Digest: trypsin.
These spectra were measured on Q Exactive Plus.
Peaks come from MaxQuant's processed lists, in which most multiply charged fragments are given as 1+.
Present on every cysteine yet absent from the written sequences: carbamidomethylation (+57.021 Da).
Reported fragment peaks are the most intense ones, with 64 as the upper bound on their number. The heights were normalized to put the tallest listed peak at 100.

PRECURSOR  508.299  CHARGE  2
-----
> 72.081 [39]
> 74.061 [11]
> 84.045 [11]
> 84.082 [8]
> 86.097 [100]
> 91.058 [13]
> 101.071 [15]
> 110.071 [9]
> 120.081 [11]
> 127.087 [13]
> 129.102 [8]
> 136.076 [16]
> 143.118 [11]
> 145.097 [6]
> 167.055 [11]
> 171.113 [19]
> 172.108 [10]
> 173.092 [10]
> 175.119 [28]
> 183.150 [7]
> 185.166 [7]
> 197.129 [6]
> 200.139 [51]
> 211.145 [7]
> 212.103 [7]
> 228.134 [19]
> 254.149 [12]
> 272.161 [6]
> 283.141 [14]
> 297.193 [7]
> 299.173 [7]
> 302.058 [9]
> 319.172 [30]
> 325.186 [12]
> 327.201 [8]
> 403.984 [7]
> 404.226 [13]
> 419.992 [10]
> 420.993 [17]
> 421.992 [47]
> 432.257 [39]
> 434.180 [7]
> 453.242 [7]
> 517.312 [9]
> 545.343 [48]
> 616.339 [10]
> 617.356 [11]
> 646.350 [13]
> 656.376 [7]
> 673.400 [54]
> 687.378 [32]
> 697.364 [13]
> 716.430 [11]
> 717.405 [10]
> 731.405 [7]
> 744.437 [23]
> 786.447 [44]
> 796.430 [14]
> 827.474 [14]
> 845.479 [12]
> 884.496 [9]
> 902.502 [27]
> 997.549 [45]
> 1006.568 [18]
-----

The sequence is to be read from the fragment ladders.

With a charge of 2+, the precursor at m/z 508.299 amounts to 1014.583 Da as a neutral molecule.

From the C-terminus, the y series, with water plus one proton (19.018) as its origin:
y1 175.119: +156.101 = R
y3 319.172: +144.053 = a gap that fits G + S (order open)
y4 432.257: +113.085 = L/I
y5 545.343: +113.086 = L/I
y6 673.400: +128.057 = Q
y7 744.437: +71.037 = A
y8 845.479: +101.042 = T
y9 902.502: +57.023 = G
From the final y ion to the whole peptide (MH+): 113.09 = L/I

b ladder (N-terminus first), start = proton (1.007):
b2 171.113: +170.106 = a gap that fits A + V, or G + L/I (order open)
b3 272.161: +101.048 = T

Reading, N- to C-terminus: LGTAQLL<144.053>R (unresolved stretches are given as masses). L stands for leucine or isoleucine, which have the same mass.

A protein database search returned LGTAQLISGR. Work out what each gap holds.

Gap 144.053 -> SG (144.053)
Total: 1014.582 Da calculated, 1014.583 Da from the precursor.

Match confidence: 99%
Marked peaks: T immonium at 74.06; Q-17 immonium at 84.05; L/I immonium at 86.10; Q immonium at 101.07; a2 at 143.12; internal TA-28 at 145.10; b2 at 171.11; internal TA at 173.09; y1 at 175.12; b3-18 at 254.15; b3 at 272.16; y3 at 319.17; b4-18 at 325.19; y4 at 432.26; b5-18 at 453.24; y5 at 545.34; y6-17 at 656.38; y6 at 673.40; y7 at 744.44; y8-18 at 827.47; y8 at 845.48; y9-18 at 884.50; y9 at 902.50